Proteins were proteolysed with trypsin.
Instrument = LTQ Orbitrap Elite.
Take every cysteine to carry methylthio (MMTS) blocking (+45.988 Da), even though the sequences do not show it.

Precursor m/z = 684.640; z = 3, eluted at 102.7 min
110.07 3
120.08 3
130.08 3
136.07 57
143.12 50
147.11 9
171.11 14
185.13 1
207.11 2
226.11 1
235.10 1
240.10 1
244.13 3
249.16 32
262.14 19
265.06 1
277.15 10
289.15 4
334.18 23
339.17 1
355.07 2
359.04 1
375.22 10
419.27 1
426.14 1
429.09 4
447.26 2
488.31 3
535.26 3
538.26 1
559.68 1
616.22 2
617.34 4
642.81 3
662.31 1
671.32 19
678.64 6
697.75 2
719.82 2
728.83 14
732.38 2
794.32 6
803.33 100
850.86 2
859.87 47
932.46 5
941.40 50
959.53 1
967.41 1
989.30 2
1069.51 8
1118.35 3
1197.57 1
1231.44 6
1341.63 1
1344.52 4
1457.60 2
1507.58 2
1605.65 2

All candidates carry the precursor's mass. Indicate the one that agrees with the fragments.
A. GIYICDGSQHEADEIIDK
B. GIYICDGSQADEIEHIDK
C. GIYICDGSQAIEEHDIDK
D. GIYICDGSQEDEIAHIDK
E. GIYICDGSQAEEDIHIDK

Choice A (GIYICDGSQHEADEIIDK). Matches (b and y ions) = 20 for A, 17 for B, 17 for C, 17 for D and 17 for E.

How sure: 0.99
Peak labels: {"110.07": "Imm-H", "136.07": "Imm-Y", "143.12": "a2", "147.11": "y1", "171.11": "b2", "244.13": "y2-H2O", "249.16": "internal-IY-CO", "262.14": "y2", "277.15": "internal-IY", "334.18": "b3", "375.22": "y3", "419.27": "a4", "447.26": "b4", "488.31": "y4", "535.26": "y9(2+)", "642.81": "y11(2+)", "662.31": "y12-H2O(2+)", "671.32": "y12(2+)", "678.64": "precursor-H2O(3+)", "719.82": "y13-H2O(2+)", "728.83": "y13(2+)", "732.38": "y6", "794.32": "y14-H2O(2+)", "803.33": "y14(2+)", "850.86": "y15-H2O(2+)", "859.87": "y15(2+)", "932.46": "y8", "941.40": "y16(2+)", "1069.51": "y9", "1197.57": "y10", "1341.63": "y12", "1605.65": "y14"}